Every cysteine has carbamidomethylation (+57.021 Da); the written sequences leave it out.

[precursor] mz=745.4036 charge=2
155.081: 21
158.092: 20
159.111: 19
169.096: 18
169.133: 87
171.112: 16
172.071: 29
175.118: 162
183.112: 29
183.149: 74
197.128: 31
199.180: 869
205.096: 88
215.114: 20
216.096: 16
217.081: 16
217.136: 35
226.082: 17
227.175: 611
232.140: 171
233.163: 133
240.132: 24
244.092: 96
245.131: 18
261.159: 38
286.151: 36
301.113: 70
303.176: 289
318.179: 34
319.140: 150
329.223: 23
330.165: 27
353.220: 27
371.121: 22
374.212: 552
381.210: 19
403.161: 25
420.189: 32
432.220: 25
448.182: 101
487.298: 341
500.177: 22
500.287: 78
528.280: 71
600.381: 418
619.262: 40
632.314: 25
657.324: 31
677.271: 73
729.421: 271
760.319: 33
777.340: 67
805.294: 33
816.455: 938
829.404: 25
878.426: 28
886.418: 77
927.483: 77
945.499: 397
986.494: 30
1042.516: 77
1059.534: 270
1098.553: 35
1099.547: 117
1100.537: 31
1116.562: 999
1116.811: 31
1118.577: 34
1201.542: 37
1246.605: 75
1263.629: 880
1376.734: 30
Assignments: 175.12 (y1); 232.14 (y2); 303.18 (y3); 374.21 (y4); 487.30 (y5); 600.38 (y6); 729.42 (y7); 816.46 (y8); 945.50 (y9); 1059.53 (y10); 1116.56 (y11); 1263.63 (y12); 632.31 (y12²⁺); 227.18 (b2); 158.09 (y1-NH3); 215.11 (y2-NH3); 286.15 (y3-NH3); 927.48 (y9-H2O); 1042.52 (y10-NH3); 1098.55 (y11-H2O); 1246.61 (y12-NH3); 528.28 (b5-NH3); 657.32 (b6-NH3); 199.18 (a2); 172.07 (int. GN); 205.10 (int. FG); 216.10 (int. NE-CO); 217.08 (int. ES); 226.08 (int. NE-H2O); 233.16 (int. LF-CO); 244.09 (int. NE); 261.16 (int. LF); 301.11 (int. GNE); 318.18 (int. LFG); 319.14 (int. FGN); 330.17 (int. SEL); 432.22 (int. LFGN); 448.18 (int. FGNE)
Best candidate: LLFGNESELLAAGR (prob. 99%)
Modified residues: none | Error: -0.7 ppm | Intensity explained: 87% | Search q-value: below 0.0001 | Order not fixed by the main ion series: none

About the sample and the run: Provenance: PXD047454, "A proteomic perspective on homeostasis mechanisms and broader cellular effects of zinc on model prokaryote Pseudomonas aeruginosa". Organism: Pseudomonas aeruginosa PAO1. Sample details: material: cells; medium: M9 minimal medium; time: 16 h (mid-log phase). Enzyme used for proteolysis: trypsin. Acquisition instrument: Q Exactive.